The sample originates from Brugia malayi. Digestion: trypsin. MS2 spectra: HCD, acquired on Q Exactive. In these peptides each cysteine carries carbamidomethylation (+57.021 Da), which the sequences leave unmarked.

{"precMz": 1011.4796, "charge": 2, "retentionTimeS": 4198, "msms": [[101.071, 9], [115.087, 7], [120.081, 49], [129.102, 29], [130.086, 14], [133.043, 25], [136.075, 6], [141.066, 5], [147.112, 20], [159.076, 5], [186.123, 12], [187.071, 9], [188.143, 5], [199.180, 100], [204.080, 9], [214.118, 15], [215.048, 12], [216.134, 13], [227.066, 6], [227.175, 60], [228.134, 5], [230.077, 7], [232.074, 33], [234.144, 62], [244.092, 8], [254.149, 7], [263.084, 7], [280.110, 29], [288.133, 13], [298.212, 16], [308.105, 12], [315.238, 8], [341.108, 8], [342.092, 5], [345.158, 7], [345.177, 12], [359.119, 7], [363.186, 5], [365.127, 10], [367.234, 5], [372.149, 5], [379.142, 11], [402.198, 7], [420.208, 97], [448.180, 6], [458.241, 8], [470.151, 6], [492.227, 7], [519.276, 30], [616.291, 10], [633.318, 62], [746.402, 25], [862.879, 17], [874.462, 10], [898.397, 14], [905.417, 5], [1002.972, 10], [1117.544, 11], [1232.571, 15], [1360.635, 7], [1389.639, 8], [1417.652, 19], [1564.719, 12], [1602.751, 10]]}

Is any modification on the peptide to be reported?
No, none.

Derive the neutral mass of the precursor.
Neutral mass: 2020.945 Da; formula: (m/z − 1.00728) × 2.

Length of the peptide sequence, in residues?
Number of residues: 18.

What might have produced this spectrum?
LIACFGQDNEQINVGESK
ID confidence: high
Not ruled out: none

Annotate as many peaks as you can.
{"199.180": "a2", "420.208": "y4", "633.318": "y6", "234.144": "y2", "227.175": "b2", "120.081": "immonium F", "232.074": "internal-AC", "519.276": "y5", "280.110": "internal-CF-CO", "129.102": "y1-H2O", "133.043": "immonium C(cam)", "746.402": "y7", "147.112": "y1", "1417.652": "y13", "862.879": "y15^2", "298.212": "b3", "214.118": "internal-NV", "1232.571": "y11", "898.397": "y16^2", "130.086": "y1-NH3", "216.134": "y2-H2O", "186.123": "internal-NV-CO", "345.177": "y3-H2O", "1564.719": "y14", "308.105": "internal-CF", "1117.544": "y10", "379.142": "internal-ACF", "874.462": "y8", "365.127": "internal-CFG", "1002.972": "prec-NH3^2", "1602.751": "b14", "616.291": "y6-NH3", "204.080": "internal-AC-CO", "187.071": "internal-GE", "101.071": "immonium Q", "1389.639": "b12", "458.241": "b4", "244.092": "internal-QD", "341.108": "internal-DNE-H2O", "345.158": "internal-IAC", "492.227": "internal-IACF", "359.119": "internal-DNE", "402.198": "y4-H2O", "1360.635": "y12", "230.077": "internal-DN", "448.180": "internal-FGQD", "228.134": "internal-IN", "159.076": "internal-GE-CO", "372.149": "internal-NEQ", "363.186": "y3", "905.417": "b8"}

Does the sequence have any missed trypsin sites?
None present.

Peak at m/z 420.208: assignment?
m/z 420.208 represents y4, namely the last 4 residues (GESK), charge 1+.

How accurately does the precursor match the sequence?
The calculated value is m/z 1011.4835, and the resulting error is -3.8 ppm.

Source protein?
Major allergen (Q9BJC9), residues 126 to 143 (shared; other genes: 1).